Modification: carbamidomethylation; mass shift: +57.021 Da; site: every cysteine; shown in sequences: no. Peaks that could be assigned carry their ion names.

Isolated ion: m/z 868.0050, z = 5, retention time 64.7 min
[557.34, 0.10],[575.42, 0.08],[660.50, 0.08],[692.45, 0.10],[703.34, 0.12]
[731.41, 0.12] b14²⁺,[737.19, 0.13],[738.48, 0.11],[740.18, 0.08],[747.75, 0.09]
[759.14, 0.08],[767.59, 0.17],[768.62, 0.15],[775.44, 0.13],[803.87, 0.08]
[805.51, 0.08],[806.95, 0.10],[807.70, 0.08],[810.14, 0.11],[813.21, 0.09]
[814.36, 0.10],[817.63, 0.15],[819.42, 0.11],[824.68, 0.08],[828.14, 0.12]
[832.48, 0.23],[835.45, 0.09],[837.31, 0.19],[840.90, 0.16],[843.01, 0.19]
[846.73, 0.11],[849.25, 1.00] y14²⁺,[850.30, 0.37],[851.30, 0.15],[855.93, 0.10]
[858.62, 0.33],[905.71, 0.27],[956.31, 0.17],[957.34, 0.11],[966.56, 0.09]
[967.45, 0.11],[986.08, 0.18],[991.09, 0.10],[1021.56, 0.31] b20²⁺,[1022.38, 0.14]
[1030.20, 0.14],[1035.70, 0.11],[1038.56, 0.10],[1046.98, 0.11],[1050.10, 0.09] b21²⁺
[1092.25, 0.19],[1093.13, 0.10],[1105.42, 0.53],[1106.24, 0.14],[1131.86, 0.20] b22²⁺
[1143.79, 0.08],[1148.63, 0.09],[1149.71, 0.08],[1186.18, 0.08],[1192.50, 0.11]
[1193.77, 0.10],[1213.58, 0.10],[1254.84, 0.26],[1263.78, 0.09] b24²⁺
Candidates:
1. GPVGDSHLGEIWVNSPHTASGYYTIYDSETLQADHFN[Deamidated]TR [25%]
2. GPVGDSHLGEIWVNSPHTASGYYTIYDSETLQADHFNTR isolated at M+1 [15%]
3. GPVGDSHLGEIWVNSPHTASGYYTIYDSETLQ[Deamidated]ADHFNTR [10%]
4. GPVGDSHLGEIWVN[Deamidated]SPHTASGYYTIYDSETLQADHFNTR [5%]

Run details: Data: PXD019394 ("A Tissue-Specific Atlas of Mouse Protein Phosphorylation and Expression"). The sample was sourced from Mus musculus. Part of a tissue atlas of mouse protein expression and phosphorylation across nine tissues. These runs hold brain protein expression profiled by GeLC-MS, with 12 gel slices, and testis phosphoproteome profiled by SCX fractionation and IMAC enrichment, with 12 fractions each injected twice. The sample: run type: fraction series; material: brain; extract: whole proteome, in-gel tryptic digest; fraction: 3. The proteins had been digested by trypsin. The peptide ions were fragmented by CID; the mass spectrometer was LTQ Orbitrap. Fragment tolerance: 0.5 m/z.